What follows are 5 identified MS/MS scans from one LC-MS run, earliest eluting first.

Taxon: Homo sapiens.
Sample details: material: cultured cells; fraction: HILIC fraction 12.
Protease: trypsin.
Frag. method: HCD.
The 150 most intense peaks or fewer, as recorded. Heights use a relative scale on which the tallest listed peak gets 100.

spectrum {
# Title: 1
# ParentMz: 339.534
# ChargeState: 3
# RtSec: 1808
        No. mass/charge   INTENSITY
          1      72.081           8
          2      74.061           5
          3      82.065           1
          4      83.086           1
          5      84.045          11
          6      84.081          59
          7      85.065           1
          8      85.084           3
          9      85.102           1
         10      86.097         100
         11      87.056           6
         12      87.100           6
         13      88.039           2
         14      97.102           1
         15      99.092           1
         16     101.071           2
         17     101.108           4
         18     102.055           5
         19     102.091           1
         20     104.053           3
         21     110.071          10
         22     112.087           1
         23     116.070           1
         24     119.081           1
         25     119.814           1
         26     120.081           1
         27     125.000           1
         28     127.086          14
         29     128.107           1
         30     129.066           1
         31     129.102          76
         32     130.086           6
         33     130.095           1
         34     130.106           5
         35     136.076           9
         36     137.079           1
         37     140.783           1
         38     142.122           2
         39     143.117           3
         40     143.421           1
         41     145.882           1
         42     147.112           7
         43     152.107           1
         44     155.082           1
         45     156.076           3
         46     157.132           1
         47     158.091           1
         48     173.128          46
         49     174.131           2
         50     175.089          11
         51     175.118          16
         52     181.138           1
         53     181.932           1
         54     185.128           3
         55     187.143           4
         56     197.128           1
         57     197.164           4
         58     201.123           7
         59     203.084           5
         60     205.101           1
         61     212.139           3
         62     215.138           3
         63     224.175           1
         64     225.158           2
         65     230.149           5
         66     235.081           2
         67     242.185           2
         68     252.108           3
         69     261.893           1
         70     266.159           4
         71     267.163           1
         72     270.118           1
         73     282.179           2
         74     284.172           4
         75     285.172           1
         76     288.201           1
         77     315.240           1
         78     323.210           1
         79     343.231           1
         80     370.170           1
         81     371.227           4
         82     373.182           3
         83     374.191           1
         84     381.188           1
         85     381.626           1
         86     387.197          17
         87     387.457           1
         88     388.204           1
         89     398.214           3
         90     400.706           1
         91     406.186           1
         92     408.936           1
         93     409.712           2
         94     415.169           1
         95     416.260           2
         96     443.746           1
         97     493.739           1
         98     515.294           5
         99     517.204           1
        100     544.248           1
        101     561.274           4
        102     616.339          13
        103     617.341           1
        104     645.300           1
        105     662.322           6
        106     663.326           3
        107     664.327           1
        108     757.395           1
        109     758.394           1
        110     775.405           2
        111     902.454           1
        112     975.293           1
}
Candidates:
1. IKLTYNHK - 99%
Elemental formula: C47H77N13O12 | Calculated mass: 1015.5815 Da | Intensity explained: 57% | Backbone bonds with an ion: 6 of 7 | Protein match: AP-1 complex subunit gamma-1 (AP1G1, O43747)
Peak labels: 147.112 -> y1 | 74.061 -> y1++ | 284.172 -> y2 | 398.214 -> y3 | 561.274 -> y4 | 662.322 -> y5 | 775.405 -> y6 | 242.185 -> b2 | 129.102 -> y1-H2O | 130.086 -> y1-NH3 | 266.159 -> y2-H2O | 381.188 -> y3-NH3 | 544.248 -> y4-NH3 | 645.300 -> y5-NH3 | 757.395 -> y6-H2O | 443.746 -> y7-NH3++ | 224.175 -> b2-H2O | 225.158 -> b2-NH3 | 343.231 -> int(KLT) | 415.169 -> int(YNH) | 84.081 -> immonium K-NH3 | 86.097 -> immonium L/I | 87.056 -> immonium N | 101.108 -> immonium K | 110.071 -> immonium H | 136.076 -> immonium Y | 85.084 -> immonium K-NH3 iso1 | 87.100 -> immonium L/I iso1 | 130.106 -> y1-H2O iso1 | 137.079 -> immonium Y iso1 | 267.163 -> y2-H2O iso1 | 663.326 -> y5 iso1 | 664.327 -> y5 iso2

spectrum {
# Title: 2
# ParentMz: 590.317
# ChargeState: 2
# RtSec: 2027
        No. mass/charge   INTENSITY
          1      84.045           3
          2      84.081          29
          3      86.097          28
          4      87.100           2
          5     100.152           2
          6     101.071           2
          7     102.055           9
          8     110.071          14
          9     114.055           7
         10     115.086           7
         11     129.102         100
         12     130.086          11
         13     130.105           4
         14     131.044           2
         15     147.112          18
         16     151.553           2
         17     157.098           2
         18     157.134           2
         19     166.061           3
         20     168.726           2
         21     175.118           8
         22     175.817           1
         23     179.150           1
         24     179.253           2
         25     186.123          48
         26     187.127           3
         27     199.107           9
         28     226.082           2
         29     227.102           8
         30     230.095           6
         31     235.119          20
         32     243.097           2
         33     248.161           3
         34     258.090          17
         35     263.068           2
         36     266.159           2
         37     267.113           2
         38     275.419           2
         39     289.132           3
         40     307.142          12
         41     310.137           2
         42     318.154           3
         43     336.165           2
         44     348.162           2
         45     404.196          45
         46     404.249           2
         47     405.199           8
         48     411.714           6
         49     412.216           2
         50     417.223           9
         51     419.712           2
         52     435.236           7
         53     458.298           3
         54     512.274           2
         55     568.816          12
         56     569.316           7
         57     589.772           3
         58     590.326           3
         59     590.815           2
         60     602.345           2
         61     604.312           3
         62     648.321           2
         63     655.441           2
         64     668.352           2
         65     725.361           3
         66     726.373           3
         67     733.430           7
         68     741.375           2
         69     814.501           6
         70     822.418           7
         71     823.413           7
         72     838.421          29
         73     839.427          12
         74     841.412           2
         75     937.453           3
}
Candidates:
1. [Carbamyl]-IGKPHTVPC[Carbamidomethyl]K - 99%
Elemental formula: C51H86N16O14S | Calculated mass: 1178.6230 Da | Intensity explained: 70% | Backbone bonds with an ion: 7 of 9 | Protein match: Small ribosomal subunit protein uS5 (RPS2, P15880)
Peak labels: 147.112 -> y1 | 307.142 -> y2 | 404.196 -> y3 | 604.312 -> y5 | 741.375 -> y6 | 838.421 -> y7 | 419.712 -> y7++ | 512.274 -> y9++ | 157.098 -> b1 | 130.086 -> y1-NH3 | 289.132 -> y2-H2O | 129.102 -> a1 | 186.123 -> a2 | 230.095 -> int(PC[Carbamidomethyl]-CO) | 235.119 -> int(PH) | 258.090 -> int(PC[Carbamidomethyl]) | 318.154 -> int(PHT-H2O) | 336.165 -> int(PHT) | 435.236 -> int(PHTV) | 84.081 -> immonium K-NH3 | 86.097 -> immonium L/I | 110.071 -> immonium H | 87.100 -> immonium L/I iso1 | 130.105 -> a1 iso1 | 187.127 -> a2 iso1 | 405.199 -> y3 iso1 | 839.427 -> y7 iso1

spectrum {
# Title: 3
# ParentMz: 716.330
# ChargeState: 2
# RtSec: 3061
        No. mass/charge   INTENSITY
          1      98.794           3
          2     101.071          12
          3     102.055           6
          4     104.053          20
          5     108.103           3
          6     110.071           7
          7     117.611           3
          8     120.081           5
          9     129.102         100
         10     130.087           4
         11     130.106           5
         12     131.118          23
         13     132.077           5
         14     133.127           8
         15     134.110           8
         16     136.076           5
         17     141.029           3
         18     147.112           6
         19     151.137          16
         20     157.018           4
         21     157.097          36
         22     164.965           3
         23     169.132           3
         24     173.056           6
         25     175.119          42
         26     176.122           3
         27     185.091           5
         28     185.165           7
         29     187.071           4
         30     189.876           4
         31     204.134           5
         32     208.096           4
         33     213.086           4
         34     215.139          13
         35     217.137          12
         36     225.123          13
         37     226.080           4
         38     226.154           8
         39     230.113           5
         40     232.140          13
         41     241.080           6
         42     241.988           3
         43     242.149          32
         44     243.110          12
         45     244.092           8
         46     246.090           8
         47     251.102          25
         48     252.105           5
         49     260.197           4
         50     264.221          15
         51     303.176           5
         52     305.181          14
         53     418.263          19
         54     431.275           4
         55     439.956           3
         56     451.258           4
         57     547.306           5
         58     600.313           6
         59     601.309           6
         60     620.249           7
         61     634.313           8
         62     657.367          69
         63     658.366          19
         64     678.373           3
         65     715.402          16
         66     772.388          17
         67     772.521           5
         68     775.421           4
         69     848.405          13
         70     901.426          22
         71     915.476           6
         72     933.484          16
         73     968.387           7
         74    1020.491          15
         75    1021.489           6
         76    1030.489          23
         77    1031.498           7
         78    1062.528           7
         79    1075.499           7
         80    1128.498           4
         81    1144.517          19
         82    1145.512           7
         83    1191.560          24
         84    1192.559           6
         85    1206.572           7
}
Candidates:
1. [Carbamyl]-IMNEEDPEKQR - 99%
Elemental formula: C57H94N18O23S | Calculated mass: 1430.6460 Da | Intensity explained: 43% | Backbone bonds with an ion: 9 of 10 | Protein match: PAT complex subunit CCDC47 (CCDC47, Q96A33)
Peak labels: 175.119 -> y1 | 303.176 -> y2 | 431.275 -> y3 | 657.367 -> y5 | 772.388 -> y6 | 901.426 -> y7 | 1030.489 -> y8 | 1144.517 -> y9 | 157.097 -> b1 | 129.102 -> a1 | 101.071 -> immonium Q | 102.055 -> immonium E | 104.053 -> immonium M | 130.106 -> a1 iso1 | 176.122 -> y1 iso1 | 658.366 -> y5 iso1 | 1031.498 -> y8 iso1 | 1145.512 -> y9 iso1

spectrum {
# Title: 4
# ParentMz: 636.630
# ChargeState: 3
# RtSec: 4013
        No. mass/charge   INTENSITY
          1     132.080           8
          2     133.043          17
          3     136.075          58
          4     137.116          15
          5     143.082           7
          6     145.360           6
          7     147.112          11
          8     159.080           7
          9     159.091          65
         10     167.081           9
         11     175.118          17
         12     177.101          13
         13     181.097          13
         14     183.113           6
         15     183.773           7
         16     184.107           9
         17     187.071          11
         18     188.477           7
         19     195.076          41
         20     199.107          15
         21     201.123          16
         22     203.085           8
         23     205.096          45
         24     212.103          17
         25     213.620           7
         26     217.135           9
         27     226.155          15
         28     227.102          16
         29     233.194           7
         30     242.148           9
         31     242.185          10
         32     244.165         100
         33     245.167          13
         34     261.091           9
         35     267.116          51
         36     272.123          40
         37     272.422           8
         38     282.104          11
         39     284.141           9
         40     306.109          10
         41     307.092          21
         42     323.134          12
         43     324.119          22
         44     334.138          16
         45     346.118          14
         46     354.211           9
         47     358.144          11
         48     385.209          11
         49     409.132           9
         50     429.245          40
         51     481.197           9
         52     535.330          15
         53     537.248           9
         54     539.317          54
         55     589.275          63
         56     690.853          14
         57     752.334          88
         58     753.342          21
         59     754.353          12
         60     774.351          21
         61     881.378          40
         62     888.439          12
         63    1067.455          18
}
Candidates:
1. NPEMLKQWEYC[Carbamidomethyl]GQPK - 99%
Elemental formula: C84H126N22O25S2 | Calculated mass: 1906.8706 Da | Intensity explained: 57% | Backbone bonds with an ion: 8 of 14 | Protein match: Peptidyl-tRNA hydrolase 2, mitochondrial (PTRH2, Q9Y3E5)
Peak labels: 147.112 -> y1 | 244.165 -> y2 | 429.245 -> y4 | 589.275 -> y5 | 752.334 -> y6 | 881.378 -> y7 | 1067.455 -> y8 | 212.103 -> b2 | 226.155 -> y2-H2O | 354.211 -> y3-H2O | 195.076 -> b2-NH3 | 323.134 -> b3-H2O | 324.119 -> b3-NH3 | 184.107 -> a2 | 199.107 -> int(PE-CO) | 227.102 -> int(PE) | 242.185 -> int(LK) | 261.091 -> int(EM) | 346.118 -> int(C[Carbamidomethyl]GQ) | 358.144 -> int(PEM) | 133.043 -> immonium C(cam) | 136.075 -> immonium Y | 159.091 -> immonium W | 245.167 -> y2 iso1 | 753.342 -> y6 iso1

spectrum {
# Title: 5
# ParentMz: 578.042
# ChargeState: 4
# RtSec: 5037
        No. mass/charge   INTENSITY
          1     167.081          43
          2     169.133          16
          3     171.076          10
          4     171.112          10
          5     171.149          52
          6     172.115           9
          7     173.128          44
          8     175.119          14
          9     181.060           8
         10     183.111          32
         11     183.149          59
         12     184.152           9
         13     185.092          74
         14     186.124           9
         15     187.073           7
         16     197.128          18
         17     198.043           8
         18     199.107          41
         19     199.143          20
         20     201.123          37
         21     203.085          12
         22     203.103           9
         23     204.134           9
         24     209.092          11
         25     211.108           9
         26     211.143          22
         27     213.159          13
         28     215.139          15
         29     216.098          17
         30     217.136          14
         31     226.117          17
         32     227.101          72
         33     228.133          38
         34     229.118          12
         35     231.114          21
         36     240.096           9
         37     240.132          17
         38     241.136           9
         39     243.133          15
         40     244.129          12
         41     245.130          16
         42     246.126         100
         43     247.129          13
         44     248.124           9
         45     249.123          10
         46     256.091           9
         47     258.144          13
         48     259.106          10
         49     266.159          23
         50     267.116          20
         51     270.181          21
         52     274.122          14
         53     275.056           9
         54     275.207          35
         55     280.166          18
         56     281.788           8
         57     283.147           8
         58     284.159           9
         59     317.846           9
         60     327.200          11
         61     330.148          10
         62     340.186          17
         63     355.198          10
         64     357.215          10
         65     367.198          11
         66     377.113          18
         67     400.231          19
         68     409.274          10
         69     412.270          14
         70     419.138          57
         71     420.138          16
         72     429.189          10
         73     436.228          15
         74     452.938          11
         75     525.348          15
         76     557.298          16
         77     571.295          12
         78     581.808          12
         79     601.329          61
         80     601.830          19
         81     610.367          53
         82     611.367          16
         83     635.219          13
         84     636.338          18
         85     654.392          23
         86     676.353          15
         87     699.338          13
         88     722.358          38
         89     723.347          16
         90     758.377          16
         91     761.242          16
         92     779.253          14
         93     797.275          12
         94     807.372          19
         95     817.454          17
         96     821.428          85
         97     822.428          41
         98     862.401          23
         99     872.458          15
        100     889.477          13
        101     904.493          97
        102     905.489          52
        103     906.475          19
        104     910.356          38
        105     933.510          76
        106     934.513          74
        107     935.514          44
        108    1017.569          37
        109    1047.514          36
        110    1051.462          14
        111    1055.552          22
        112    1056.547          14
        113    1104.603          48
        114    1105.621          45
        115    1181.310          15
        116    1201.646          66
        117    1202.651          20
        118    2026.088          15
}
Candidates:
1. EFC[Carbamidomethyl]TDSGLVVPSISYELHKK - 99%
Elemental formula: C103H161N25O33S | Calculated mass: 2308.1409 Da | Intensity explained: 27% | Backbone bonds with an ion: 11 of 19 | Protein match: Enhancer of mRNA-decapping protein 3 (EDC3, Q96F86)
Peak labels: 275.207 -> y2 | 412.270 -> y3 | 525.348 -> y4 | 654.392 -> y5 | 817.454 -> y6 | 904.493 -> y7 | 1017.569 -> y8 | 1104.603 -> y9 | 1201.646 -> y10 | 601.329 -> y10++ | 797.275 -> b7 | 910.356 -> b8 | 400.231 -> y6-H2O++ | 259.106 -> b2-H2O | 419.138 -> b3-H2O | 635.219 -> b5-H2O | 249.123 -> a2 | 240.132 -> int(SGL-H2O) | 258.144 -> int(SGL) | 270.181 -> int(GLV) | 284.159 -> int(VPS) | 357.215 -> int(SGLV) | 377.113 -> int(C[Carbamidomethyl]TD) | 420.138 -> b3-H2O iso1 | 601.830 -> y10++ iso1 | 905.489 -> y7 iso1 | 1202.651 -> y10 iso1